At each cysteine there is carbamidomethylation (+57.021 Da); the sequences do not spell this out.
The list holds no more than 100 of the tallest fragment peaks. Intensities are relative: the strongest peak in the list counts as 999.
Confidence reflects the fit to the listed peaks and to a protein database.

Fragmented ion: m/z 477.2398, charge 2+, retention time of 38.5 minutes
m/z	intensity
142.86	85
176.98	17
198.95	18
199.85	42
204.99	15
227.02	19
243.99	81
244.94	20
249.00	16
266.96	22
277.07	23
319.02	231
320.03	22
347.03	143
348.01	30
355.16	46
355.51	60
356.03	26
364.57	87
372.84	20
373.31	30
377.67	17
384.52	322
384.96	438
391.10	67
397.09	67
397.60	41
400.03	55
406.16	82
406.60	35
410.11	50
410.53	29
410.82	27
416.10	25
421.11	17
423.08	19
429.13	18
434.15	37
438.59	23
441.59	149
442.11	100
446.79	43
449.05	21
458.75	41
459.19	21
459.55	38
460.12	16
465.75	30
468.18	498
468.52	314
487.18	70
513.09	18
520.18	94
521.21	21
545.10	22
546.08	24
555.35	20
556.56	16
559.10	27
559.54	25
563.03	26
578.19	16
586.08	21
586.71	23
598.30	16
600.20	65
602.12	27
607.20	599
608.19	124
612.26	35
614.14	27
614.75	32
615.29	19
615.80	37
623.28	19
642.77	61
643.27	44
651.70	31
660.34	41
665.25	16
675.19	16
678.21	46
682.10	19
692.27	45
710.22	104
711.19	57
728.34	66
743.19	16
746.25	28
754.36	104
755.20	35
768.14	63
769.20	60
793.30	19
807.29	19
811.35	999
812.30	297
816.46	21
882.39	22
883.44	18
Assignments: 243.99 y2; 391.10 y3; 520.18 y4; 607.20 y5; 754.36 y6; 811.35 y7; 882.39 y8; 441.59 y8^2+; 142.86 b2; 347.03 b4; 434.15 b5; 710.22 b7; 416.10 b5-H2O; 545.10 b6-H2O; 692.27 b7-H2O; 406.16 y7^2+ or a5; 468.18 parent-H2O^2+; 521.21 y4 M+1; 608.19 y5 M+1; 711.19 b7 M+1; 755.20 y6 M+1; 812.30 y7 M+1
Likeliest peptide: AAGFSEFPK - very high
Modifications: none
Bond coverage: 7 of 8
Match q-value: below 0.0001
Observed mass: 952.465 Da
Order not shown by the fragments: P8-K9

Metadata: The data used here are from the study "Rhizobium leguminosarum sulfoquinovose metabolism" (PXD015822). The sample comes from Rhizobium cf. leguminosarum. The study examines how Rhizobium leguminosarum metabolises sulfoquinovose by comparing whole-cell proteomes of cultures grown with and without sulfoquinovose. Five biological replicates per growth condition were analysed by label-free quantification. Recorded for this sample: material: whole cell lysate; treatment: sulfoquinovose. The protease here was trypsin. Fragmentation was carried out by CID, with LTQ Orbitrap Elite as the instrument. Fragment tolerance: 0.5 m/z.